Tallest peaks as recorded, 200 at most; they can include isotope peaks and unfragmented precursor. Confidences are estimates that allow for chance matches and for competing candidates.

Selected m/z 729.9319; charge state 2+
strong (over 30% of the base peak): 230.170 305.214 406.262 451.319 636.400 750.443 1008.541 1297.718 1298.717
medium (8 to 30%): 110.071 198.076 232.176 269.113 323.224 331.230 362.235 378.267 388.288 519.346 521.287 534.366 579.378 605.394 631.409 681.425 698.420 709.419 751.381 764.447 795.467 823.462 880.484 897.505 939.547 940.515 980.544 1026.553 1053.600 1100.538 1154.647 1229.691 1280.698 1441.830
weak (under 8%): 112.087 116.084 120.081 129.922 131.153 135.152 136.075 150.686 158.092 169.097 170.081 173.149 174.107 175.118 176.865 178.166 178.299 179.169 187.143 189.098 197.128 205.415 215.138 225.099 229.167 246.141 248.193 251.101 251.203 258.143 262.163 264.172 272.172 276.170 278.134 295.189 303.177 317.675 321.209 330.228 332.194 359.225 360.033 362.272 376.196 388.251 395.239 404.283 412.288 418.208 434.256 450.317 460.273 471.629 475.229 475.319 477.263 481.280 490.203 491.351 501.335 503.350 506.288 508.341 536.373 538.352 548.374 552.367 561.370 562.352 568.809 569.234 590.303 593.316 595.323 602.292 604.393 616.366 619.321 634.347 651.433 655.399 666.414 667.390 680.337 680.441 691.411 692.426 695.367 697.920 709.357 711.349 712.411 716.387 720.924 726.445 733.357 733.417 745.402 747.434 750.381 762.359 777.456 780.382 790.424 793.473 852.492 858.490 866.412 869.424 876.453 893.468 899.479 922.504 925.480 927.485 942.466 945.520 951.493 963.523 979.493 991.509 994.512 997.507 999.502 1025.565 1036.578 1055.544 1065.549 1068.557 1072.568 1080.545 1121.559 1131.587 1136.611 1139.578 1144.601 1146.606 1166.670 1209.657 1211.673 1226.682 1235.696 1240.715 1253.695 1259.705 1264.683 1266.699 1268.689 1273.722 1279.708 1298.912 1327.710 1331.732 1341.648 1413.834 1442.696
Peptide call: (tmtpro)-TLW(kyn)NGQK(tmtpro)
Probability correct: 0.90
Runners-up: none close
Mods: a TMTpro tag on the N-terminus, oxidation to kynurenine on W3 and a TMTpro tag on K7
Chemical formula: C53[13C]14H109N13[15N]4O18
Mass error: +0.3 ppm
Share of listed intensity explained: 38%
Backbone bonds with an ion: 6 of 6
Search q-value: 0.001
Species: Mus musculus
Neutral mass: 1457.849 Da
Fragment annotation: y1 at 451.319, b1 at 406.262, cleaved tag at 305.214, y3 at 636.400, y4 at 750.443, b6 at 1008.541, b4 at 823.462, a3 at 681.425, b2 at 519.346, b3 at 709.419, y6 at 1053.600, y5 at 940.515, b5 at 880.484, y2 at 579.378, a1 at 378.267, a6 at 980.544, a4 at 795.467, precursor-H2O++ at 720.924, a2 at 491.351, y2-NH3 at 562.352, y4-NH3 at 733.417, b2-H2O at 501.335, b6-NH3 at 991.509, y6-NH3 at 1036.578, a5 at 852.492, b3-H2O at 691.411, int LW(kyn)NG at 475.229, int LW(kyn)N at 418.208, y2-H2O at 561.370, int W(kyn)NGQ at 490.203, reporter at 135.152

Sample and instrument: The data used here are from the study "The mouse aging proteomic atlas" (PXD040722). The material is from Mus musculus. Experimental condition: strain: C57BL/6J; genotype: wild type; mixed in run: ages 6, 15, 24 and 30 months. Enzyme used for proteolysis: trypsin. The spectra were recorded on Orbitrap Fusion Lumos.